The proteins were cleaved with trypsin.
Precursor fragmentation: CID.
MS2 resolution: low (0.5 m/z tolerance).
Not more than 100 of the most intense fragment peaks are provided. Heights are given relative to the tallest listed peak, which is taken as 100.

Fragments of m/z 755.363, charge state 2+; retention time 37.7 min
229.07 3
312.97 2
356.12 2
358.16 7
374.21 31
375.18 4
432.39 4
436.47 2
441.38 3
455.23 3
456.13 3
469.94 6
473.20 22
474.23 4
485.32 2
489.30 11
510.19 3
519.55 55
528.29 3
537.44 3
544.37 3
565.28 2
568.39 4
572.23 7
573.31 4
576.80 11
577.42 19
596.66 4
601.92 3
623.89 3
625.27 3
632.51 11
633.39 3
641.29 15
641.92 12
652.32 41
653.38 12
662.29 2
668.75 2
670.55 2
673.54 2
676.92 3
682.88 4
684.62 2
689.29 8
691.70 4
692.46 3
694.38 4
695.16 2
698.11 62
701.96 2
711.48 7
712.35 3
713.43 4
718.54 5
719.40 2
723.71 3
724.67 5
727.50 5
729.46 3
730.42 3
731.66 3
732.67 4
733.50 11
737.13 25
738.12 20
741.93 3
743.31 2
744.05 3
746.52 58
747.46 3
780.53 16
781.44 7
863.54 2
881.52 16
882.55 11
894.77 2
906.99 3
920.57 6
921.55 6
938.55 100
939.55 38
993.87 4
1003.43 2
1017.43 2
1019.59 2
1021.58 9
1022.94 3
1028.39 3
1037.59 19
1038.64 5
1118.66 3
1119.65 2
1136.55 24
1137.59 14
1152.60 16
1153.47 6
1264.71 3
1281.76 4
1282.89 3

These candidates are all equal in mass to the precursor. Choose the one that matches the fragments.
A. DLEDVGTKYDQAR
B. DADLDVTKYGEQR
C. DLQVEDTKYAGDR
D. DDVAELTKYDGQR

A, DLEDVGTKYDQAR.

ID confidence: secure
Explained peaks:
* 229.07 = b2
* 358.16 = b3
* 374.21 = y3
* 375.18 = y3 iso1
* 455.23 = b4-H2O
* 473.20 = b4
* 474.23 = b4 iso1
* 489.30 = y4
* 519.55 = y9(2+)
* 544.37 = a5
* 572.23 = b5
* 576.80 = y10(2+)
* 632.51 = y11-H2O(2+)
* 641.29 = y11(2+)
* 652.32 = y5
* 653.38 = y5 iso1
* 698.11 = y12(2+)
* 730.42 = b7
* 746.52 = prec-H2O(2+)
* 780.53 = y6
* 781.44 = y6 iso1
* 863.54 = y7-H2O
* 881.52 = y7
* 882.55 = y7 iso1
* 920.57 = y8-H2O
* 938.55 = y8
* 939.55 = y8 iso1
* 1003.43 = b9-H2O
* 1019.59 = y9-H2O
* 1021.58 = b9
* 1037.59 = y9
* 1038.64 = y9 iso1
* 1136.55 = b10
* 1137.59 = b10 iso1
* 1152.60 = y10
* 1153.47 = y10 iso1